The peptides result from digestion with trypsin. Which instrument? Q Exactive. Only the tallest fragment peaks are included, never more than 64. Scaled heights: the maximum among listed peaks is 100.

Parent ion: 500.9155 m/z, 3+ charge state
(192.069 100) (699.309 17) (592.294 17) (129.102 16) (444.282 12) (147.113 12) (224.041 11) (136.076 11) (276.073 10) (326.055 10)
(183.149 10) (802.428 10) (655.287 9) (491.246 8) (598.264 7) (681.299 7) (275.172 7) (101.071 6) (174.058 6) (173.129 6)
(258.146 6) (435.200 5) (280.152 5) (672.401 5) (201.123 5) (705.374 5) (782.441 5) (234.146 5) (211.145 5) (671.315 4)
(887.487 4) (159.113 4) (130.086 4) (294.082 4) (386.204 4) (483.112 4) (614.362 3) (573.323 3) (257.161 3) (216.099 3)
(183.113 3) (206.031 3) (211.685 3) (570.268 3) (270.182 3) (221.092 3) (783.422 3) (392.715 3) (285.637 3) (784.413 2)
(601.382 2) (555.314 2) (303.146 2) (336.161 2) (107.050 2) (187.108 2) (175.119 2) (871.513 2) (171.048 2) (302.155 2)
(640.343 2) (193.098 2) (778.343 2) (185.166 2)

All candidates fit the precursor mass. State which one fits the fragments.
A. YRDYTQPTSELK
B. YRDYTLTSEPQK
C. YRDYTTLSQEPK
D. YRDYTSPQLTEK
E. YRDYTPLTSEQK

YRDYTPLTSEQK, labeled E.

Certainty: near certain, 99%
Annotated peaks: 147.113 y(1) | 275.172 y(2) | 491.246 y(4) | 592.294 y(5) | 705.374 y(6) | 802.428 y(7) | 435.200 b(3) | 598.264 b(4) | 699.309 b(5) | 129.102 y(1)-18 | 130.086 y(1)-17 | 257.161 y(2)-18 | 258.146 y(2)-17 | 386.204 y(3)-18 | 784.413 y(7)-18 | 392.715 y(7)-18^2 | 303.146 b(2)-17 | 681.299 b(5)-18 | 778.343 b(6)-18 | 570.268 a(4) | 671.315 a(5) | 101.071 imm Q | 136.076 imm Y